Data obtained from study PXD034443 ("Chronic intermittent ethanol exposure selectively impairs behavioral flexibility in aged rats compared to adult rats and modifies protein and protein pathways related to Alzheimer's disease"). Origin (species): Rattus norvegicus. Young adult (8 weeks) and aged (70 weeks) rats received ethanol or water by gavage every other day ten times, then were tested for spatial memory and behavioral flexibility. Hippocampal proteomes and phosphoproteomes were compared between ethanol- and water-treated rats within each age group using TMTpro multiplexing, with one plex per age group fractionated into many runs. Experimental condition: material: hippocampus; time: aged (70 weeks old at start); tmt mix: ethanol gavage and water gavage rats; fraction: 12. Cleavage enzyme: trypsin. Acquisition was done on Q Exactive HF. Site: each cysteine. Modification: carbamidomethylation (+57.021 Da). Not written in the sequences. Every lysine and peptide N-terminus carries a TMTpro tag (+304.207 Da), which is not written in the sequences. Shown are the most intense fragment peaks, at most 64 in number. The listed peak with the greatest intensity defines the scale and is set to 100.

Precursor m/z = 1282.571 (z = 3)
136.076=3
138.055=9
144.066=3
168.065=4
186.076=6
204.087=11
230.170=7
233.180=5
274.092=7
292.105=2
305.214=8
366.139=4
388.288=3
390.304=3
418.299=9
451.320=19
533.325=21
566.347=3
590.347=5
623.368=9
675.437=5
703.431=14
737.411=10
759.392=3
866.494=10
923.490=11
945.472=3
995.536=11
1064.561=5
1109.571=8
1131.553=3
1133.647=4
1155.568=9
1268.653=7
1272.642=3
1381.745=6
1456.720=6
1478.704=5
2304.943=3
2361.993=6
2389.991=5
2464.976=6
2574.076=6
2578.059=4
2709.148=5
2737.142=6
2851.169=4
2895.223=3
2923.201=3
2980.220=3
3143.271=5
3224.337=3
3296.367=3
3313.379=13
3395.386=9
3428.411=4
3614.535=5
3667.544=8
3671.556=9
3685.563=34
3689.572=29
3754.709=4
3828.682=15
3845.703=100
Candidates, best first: unassigned
Measured neutral mass: 3844.691 Da